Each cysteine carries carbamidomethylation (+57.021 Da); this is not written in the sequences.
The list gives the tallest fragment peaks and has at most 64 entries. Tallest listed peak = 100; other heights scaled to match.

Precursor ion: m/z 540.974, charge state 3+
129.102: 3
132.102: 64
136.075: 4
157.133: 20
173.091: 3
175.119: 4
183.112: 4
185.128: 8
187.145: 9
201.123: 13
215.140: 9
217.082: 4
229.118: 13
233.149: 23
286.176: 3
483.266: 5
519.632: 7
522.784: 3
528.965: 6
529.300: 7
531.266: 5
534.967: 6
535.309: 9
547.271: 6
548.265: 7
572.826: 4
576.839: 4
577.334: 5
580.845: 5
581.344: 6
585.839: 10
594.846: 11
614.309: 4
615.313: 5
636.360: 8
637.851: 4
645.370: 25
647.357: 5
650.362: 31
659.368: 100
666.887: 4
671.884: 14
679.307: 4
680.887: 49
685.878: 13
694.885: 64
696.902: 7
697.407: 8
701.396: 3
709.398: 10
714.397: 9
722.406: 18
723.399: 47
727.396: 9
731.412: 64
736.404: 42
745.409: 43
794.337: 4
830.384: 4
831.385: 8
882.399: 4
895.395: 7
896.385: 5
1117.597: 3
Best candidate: EVVPRPRPGVTEATI (99%)
Modified residues: none
Elemental formula: C71H121N21O22
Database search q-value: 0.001
Taxon: Homo sapiens
Specificity: one end was not made by the enzyme
Peak assignments: 659.368 -> b12^2+; 132.102 -> y1; 694.885 -> b13^2+; 745.409 -> b14^2+; 736.404 -> b14-H2O^2+; 650.362 -> b12-H2O^2+; 233.149 -> y2; 685.878 -> b13-H2O^2+; 201.123 -> a2; 229.118 -> b2; 594.846 -> b11^2+; 585.839 -> b11-H2O^2+; 215.140 -> y2-H2O; 697.407 -> y13^2+ iso1; 696.902 -> y13^2+; 581.344 -> b5; 534.967 -> precursor-H2O^3+; 173.091 -> internal-AT; 286.176 -> y3-H2O

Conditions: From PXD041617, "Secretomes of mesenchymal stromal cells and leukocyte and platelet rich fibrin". The sample derives from Homo sapiens. Experimental condition: material: L-PRF conditioned medium; extract: conditioned medium, 3 kDa ultrafiltration. Protein digestion was performed with trypsin. MS2 spectra: HCD, acquired on LTQ Orbitrap Elite.